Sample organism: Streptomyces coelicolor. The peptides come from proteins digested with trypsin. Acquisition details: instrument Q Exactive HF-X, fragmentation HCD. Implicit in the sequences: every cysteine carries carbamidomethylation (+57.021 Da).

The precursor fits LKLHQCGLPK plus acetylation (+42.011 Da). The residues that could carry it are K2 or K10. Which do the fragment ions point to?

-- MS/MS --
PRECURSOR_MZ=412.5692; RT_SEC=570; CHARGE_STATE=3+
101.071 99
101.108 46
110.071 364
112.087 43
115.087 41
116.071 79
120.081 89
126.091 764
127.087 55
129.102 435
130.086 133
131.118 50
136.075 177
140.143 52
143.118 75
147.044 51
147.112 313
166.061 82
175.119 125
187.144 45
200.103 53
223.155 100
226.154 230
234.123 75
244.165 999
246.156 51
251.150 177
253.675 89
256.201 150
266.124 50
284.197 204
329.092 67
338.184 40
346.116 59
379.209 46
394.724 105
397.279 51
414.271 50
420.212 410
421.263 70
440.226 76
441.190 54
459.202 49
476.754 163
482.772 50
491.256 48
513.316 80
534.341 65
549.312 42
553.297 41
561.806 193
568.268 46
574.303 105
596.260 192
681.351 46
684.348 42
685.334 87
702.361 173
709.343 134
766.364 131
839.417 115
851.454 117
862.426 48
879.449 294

With the modification on K2 there is a fit to y1 at 147.112, y2 at 244.165 and y7++ at 420.212; with it on K10 there is not. With the modification at K2, the peptide reads LK(ac)LHQCGLPK.

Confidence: very high
Assigned peaks:
mz,ion
147.112,y1
244.165,y2
414.271,y4
574.303,y5
702.361,y6
839.417,y7
420.212,y7++
476.754,y8++
561.806,y9++
284.197,b2
397.279,b3
534.341,b4
879.449,b7
440.226,b7++
129.102,y1-H2O
130.086,y1-NH3
226.154,y2-H2O
685.334,y6-NH3
553.297,y9-NH3++
862.426,b7-NH3
256.201,a2
851.454,a7
223.155,internal LH-CO
251.150,internal LH
266.124,internal HQ
346.116,internal QCG
379.209,internal LHQ
459.202,internal QCGL
549.312,internal K(ac)LHQ
101.071,Q immonium
101.108,K immonium
110.071,H immonium
126.091,K(ac)-NH3 immonium
143.118,K(ac) immonium